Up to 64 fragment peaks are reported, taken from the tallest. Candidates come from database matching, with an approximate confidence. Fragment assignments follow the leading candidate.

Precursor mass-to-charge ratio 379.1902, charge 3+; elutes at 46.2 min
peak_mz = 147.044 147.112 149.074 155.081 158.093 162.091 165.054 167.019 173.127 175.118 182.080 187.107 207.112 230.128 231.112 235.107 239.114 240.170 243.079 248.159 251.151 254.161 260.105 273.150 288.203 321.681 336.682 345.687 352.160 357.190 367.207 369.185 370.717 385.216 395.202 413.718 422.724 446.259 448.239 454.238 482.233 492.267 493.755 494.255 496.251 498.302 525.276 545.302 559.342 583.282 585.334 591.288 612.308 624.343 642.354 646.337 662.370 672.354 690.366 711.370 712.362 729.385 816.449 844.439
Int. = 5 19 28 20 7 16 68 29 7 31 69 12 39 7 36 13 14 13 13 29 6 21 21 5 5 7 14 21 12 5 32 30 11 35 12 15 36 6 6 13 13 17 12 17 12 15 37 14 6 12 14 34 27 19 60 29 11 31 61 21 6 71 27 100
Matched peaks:
147.112	y1
243.079	b2-NH3
248.159	y2
260.105	b2
321.681	y6^2
367.207	y3-H2O
385.216	y3
395.202	int. GSLH
493.755	y9-H2O^2
498.302	y4
585.334	y5
624.343	y6-H2O
642.354	y6
711.370	y7-H2O
712.362	y7-NH3
729.385	y7
Possible identities:
#1 MQFSGSLHTK (0.99)
Modifications: none
Formula: C49H78N14O15S
Monoisotopic mass: 1134.5492 Da
Error: -0.4 ppm
Explained intensity: 27%
Backbone bonds with an ion: 8 of 9
Source protein: Regulator of nonsense transcripts 1 (Upf1, A0A0U1RS25)
Position in protein: 813-822
Species: Rattus norvegicus
Neutral mass: 1134.549 Da
Termini: one end was not made by the enzyme

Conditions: The origin of the sample is Rattus norvegicus. Digestion enzyme: trypsin. The instrument in this experiment was Q Exactive; ions were fragmented by HCD.